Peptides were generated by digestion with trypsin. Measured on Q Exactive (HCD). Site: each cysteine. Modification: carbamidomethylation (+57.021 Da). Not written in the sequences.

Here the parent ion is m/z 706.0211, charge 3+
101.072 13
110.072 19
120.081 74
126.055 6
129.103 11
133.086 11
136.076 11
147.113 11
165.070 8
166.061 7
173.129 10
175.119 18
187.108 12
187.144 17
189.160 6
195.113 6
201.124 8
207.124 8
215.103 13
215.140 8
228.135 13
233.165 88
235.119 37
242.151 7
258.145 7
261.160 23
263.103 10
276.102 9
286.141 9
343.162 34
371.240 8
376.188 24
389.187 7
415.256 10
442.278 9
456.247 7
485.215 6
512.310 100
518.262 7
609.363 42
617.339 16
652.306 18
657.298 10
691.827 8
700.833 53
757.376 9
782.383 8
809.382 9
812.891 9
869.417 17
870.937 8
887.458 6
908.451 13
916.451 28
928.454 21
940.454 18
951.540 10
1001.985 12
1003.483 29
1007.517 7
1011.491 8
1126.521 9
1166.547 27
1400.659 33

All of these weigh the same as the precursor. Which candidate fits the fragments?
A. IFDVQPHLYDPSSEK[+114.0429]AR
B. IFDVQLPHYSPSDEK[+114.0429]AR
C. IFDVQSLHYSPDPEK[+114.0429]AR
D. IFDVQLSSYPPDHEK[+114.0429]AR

B, sequence IFDVQLPHYSPSDEK[+114.0429]AR.

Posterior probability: 99%
Ions assigned:
  175.119 y1
  617.339 y4
  916.451 y7
  1003.483 y8
  1166.547 y9
  652.306 y10++
  1400.659 y11
  700.833 y11++
  757.376 y12++
  870.937 y14++
  928.454 y15++
  1001.985 y16++
  261.160 b2
  376.188 b3
  691.827 y11-H2O++
  812.891 y13-NH3++
  233.165 a2
  187.108 int. DV-CO
  207.124 int. PH-CO
  215.103 int. DV
  228.135 int. VQ
  235.119 int. PH
  242.151 int. QL
  263.103 int. FD
  343.162 int. DVQ
  456.247 int. DVQL
  485.215 int. PHYS
  101.072 imm(Q)
  110.072 imm(H)
  120.081 imm(F)
  136.076 imm(Y)